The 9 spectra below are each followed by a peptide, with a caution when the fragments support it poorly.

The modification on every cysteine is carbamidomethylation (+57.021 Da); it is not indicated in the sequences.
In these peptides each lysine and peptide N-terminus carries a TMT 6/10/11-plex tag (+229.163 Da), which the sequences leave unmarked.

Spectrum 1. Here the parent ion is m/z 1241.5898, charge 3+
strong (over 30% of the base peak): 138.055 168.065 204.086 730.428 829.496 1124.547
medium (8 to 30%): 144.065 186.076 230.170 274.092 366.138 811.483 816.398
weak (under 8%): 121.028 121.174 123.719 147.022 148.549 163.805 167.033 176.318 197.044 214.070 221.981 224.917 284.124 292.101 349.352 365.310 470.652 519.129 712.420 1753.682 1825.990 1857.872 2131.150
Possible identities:
#1 ALSQTVPSSGTNGVSLPADCTGAVPAAS[+79.9663]PDTAAWR isolated at M+1 - low
Explained peaks: 1124.547 is y11-H3PO4, 829.496 is b6, 730.428 is b5, 816.398 is y7, 811.483 is b6-H2O, 230.170 is cleaved tag, 1825.990 is b17, 284.124 is internal PAD, 712.420 is b5-H2O

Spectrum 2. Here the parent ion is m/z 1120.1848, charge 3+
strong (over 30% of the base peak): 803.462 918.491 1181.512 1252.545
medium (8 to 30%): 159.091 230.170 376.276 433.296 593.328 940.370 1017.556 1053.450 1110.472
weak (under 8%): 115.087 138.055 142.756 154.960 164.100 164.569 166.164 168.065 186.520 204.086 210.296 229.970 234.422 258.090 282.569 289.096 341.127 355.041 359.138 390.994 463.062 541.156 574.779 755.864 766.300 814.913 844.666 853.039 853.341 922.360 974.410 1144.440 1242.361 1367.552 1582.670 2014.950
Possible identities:
#1 SQ[+0.9840]CCSSLGAAWGSPCTLCQVDPICGK - fairly high
Modifications: deamidation on Q2
Explained intensity: 87%
Protein's organism: Homo sapiens
Residues the ladder does not order: S1-C4, W11-S13, P14-Q19, P22-I23
Explained peaks: 803.462 is y5, 1181.512 is b9, 918.491 is y6, 1252.545 is b10, 593.328 is y3, 940.370 is b6, 1110.472 is b8, 433.296 is y2, 159.091 is imm(W), 1053.450 is b7, 230.170 is cleaved tag, 376.276 is y1, 1017.556 is y7, 922.360 is b6-H2O, 341.127 is internal PCT-H2O, 258.090 is internal PC, 289.096 is internal CQ, 853.341 is b5, 766.300 is b4, 1582.670 is b13, 359.138 is internal PCT

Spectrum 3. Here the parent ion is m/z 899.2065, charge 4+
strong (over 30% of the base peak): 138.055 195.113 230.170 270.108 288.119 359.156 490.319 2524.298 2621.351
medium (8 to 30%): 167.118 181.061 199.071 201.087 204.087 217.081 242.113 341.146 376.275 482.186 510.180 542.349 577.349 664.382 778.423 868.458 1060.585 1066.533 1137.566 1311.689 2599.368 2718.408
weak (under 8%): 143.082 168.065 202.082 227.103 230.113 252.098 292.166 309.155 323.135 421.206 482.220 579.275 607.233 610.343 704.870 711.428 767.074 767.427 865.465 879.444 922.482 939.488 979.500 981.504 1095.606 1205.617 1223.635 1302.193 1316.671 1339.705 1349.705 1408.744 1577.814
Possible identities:
#1 AEPPPPPPPES[+79.9663]APSKPAASIASGGSNSSNK - low
#2 AEPPPPPPPESAPS[+79.9663]KPAASIASGGSNSSNK - low
#3 AEPPPPPPPESAPSKPAAS[+79.9663]IASGGSNSSNK - very low
The peaks do not settle the modification site.
Protein's organism: Homo sapiens
Explained peaks under the best match: 230.170 is cleaved tag, 490.319 is y2, 664.382 is y4, 577.349 is y3, 376.275 is y1, 1066.533 is y9, 778.423 is y5, 1137.566 is y10, 2718.408 is b25-H3PO4, 922.482 is y7, 704.870 is y13++, 1408.744 is y13, 979.500 is y8, 1339.705 is y24-H3PO4++, 865.465 is y6

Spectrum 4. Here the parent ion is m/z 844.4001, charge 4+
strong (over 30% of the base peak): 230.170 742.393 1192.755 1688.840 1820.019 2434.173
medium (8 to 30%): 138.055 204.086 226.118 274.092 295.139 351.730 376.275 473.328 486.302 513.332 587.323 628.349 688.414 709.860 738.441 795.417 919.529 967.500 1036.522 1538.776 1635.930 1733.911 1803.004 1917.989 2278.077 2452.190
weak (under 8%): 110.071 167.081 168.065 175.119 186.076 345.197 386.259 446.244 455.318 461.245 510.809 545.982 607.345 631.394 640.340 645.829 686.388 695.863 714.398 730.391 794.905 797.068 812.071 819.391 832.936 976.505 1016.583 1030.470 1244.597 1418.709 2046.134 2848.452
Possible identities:
#1 DTLS[+79.9663]NPQS[+79.9663]PQPSPYNS[+79.9663]PKPQHK - fairly high
Modifications: phosphorylation on S4, phosphorylation on S8 and phosphorylation on S16
Explained intensity: 47%
Protein's organism: Homo sapiens
Residues the ladder does not order: L3-Q10, P11-S12, P13-S16, P17-K18, P19-Q20
Explained peaks: 742.393 is b5-H3PO4, 1820.019 is y12-H3PO4, 1192.755 is y6, 230.170 is cleaved tag, 738.441 is y4, 376.275 is y1, 1635.930 is y10-H3PO4, 226.118 is internal PQ, 967.500 is b7-H3PO4, 1917.989 is y12, 1733.911 is y10, 688.414 is y8-H3PO4++, 628.349 is b4-H3PO4, 513.332 is y2, 345.197 is b1, 110.071 is imm(H), 446.244 is b2, 631.394 is y7-H3PO4++, 455.318 is internal PK

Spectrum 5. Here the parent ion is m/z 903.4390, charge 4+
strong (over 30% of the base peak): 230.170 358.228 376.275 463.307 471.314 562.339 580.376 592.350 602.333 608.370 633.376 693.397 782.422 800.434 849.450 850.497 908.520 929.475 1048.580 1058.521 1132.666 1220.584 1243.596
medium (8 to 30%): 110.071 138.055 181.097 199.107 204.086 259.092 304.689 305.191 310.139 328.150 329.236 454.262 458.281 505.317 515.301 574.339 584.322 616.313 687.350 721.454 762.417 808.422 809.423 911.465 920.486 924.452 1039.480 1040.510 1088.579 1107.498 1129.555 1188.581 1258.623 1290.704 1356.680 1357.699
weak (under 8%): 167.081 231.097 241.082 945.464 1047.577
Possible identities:
#1 VEGSPTEEANLPTELQDNSLS[+79.9663]PAASEAGEK isolated at M+2 - medium
#2 VEGSPTEEANLPTELQDNS[+79.9663]LSPAASEAGEK isolated at M+2 - very low
#3 VEGSPTEEANLPT[+79.9663]ELQDNSLSPAASEAGEK isolated at M+2 - very low
The peaks do not settle the modification site.
Protein's organism: Homo sapiens
Explained peaks under the best match: 602.333 is b4, 376.275 is y1, 230.170 is cleaved tag, 562.339 is y3, 633.376 is y4, 929.475 is b7, 1243.596 is b10, 1058.521 is b8, 782.422 is b6-H2O, 800.434 is b6, 849.450 is y6, 574.339 is a4, 920.486 is y7, 328.150 is internal PTE, 911.465 is b7-H2O, 1129.555 is b9, 310.139 is internal PTE-H2O, 329.236 is b1, 505.317 is y2, 1088.579 is y9, 458.281 is b2, 1040.510 is b8-H2O, 762.417 is y5, 1356.680 is b11, 515.301 is b3, 584.322 is b4-H2O

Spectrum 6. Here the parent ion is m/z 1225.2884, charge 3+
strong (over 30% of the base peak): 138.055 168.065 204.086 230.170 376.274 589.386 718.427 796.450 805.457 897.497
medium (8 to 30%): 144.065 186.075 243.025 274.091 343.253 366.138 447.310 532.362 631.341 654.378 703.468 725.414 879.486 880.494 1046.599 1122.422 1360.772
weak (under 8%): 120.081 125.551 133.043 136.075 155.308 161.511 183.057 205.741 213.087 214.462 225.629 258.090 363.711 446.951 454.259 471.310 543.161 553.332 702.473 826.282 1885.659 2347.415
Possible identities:
#1 HSVTAATPPPS[+79.9663]PTSGESGDLLSNLLQSPSSAK isolated at M+2 - low
#2 HSVTAATPPPSPTSGES[+79.9663]GDLLSNLLQSPSSAK isolated at M+2 - very low
#3 HSVTAATPPPSPTS[+79.9663]GESGDLLSNLLQSPSSAK isolated at M+2 - very low
#4 HSVTAATPPPSPT[+79.9663]SGESGDLLSNLLQSPSSAK isolated at M+2 - very low
The peaks do not settle the modification site.
Protein's organism: Homo sapiens
Explained peaks under the best match: 897.497 is b7, 718.427 is y5, 805.457 is y6, 376.274 is y1, 230.170 is cleaved tag, 796.450 is b6, 1046.599 is y8, 1360.772 is y11, 447.310 is y2, 880.494 is b7-H2O isotope, 879.486 is b7-H2O, 654.378 is b4, 725.414 is b5, 553.332 is b3, 454.259 is b2

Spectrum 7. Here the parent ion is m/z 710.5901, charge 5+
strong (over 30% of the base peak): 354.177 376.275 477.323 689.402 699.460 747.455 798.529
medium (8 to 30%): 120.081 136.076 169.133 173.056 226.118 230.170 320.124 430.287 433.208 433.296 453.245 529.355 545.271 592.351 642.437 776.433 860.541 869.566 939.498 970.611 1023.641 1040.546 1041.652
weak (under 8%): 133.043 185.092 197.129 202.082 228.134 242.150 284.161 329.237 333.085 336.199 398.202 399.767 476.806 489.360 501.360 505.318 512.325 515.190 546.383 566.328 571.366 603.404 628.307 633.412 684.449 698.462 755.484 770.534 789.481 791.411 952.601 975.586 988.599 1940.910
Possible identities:
#1 VTVLGVATAPQQVLSN[+0.9840]GVPVSNFTYSPDTK - low
#2 VTVLGVATAPQQVLSNGVPVSNFTYSPDTK isolated at M+1 - very low
#3 VTVLGVATAPQQVLSNGVPVSN[+0.9840]FTYSPDTK - very low
Deamidation and a 13C precursor both add about 1 Da.
Protein's organism: Homo sapiens
Explained peaks under the best match: 699.460 is b5, 689.402 is y4, 477.323 is y2, 376.275 is y1, 798.529 is b6, 354.177 is internal PQQ, 776.433 is y5, 529.355 is b3, 642.437 is b4, 230.170 is cleaved tag, 226.118 is internal PQ, 1023.641 is b9-H2O, 592.351 is y3, 1040.546 is y7, 939.498 is y6, 970.611 is b8, 173.056 is internal N[+0.9840]G, 169.133 is internal VP-CO, 869.566 is b7, 453.245 is internal PQQV, 120.081 is imm(F), 430.287 is b2, 545.271 is internal PVSNF, 136.076 is imm(Y), 1041.652 is b9, 197.129 is internal VP, 566.328 is internal PQQVL, 336.199 is y4-H2O++, 284.161 is internal PVS, 770.534 is a6, 228.134 is internal QV, 202.082 is internal SN, 185.092 is internal SP, 398.202 is internal TAPQ, 501.360 is a3, 952.601 is b8-H2O, 329.237 is b1

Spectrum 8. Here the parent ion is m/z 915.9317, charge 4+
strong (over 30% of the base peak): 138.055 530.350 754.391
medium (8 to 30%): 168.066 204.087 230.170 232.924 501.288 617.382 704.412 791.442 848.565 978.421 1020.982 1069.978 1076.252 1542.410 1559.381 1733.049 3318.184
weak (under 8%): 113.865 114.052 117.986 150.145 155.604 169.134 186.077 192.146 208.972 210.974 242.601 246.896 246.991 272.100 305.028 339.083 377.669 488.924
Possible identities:
#1 SPSPS[+79.9663]SPAAVN[+0.9840]HHSSSDISPVSNESTSSSPGK - low
#2 SPSPSS[+79.9663]PAAVNHHSSSDISPVSNESTSSSPGK isolated at M+1 - very low
Explained peaks under the best match: 530.350 is y3, 754.391 is b6-H3PO4, 704.412 is y5, 617.382 is y4, 791.442 is y6, 978.421 is b17++, 501.288 is b3, 230.170 is cleaved tag

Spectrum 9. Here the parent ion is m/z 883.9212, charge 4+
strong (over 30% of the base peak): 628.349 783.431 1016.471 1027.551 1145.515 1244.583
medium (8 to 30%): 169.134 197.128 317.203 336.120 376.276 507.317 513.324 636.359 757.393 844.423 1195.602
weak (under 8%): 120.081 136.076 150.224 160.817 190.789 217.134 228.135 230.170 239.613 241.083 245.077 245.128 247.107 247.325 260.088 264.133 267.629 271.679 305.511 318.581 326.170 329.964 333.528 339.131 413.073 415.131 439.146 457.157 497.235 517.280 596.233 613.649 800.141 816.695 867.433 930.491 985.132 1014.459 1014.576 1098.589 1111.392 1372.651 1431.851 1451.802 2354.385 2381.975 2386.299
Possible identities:
#1 SPVDESGDEVQYGDVPVENGMAPFFEMK isolated at M+1 - low
#2 SPVDESGDEVQYGDVPVEN[+0.9840]GMAPFFEMK - low
Deamidation and a 13C precursor both add about 1 Da.
Protein's organism: Homo sapiens
Explained peaks under the best match: 1027.551 is y6, 1016.471 is b8, 1145.515 is b9, 783.431 is y4, 628.349 is b4, 1244.583 is b10, 513.324 is b3, 757.393 is b5, 507.317 is y2, 636.359 is y3, 376.276 is y1, 169.134 is internal PV-CO, 197.128 is internal PV, 317.203 is b1, 336.120 is internal YGD, 844.423 is b6, 245.128 is internal PF, 326.170 is internal PVE, 230.170 is cleaved tag, 245.077 is internal DE, 260.088 is internal SGD, 1372.651 is b11, 497.235 is internal PVENG, 930.491 is y5, 1098.589 is y7, 136.076 is imm(Y), 217.134 is internal PF-CO, 120.081 is imm(F), 228.135 is internal VQ

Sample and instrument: The specimen is from Homo sapiens. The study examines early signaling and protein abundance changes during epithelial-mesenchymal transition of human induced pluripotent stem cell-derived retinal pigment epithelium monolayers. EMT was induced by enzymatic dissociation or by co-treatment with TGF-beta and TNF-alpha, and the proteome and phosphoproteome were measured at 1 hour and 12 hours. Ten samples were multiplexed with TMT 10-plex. Digest: trypsin. MS instrument: Q Exactive. Peaks come from MaxQuant's processed lists, in which most multiply charged fragments are given as 1+.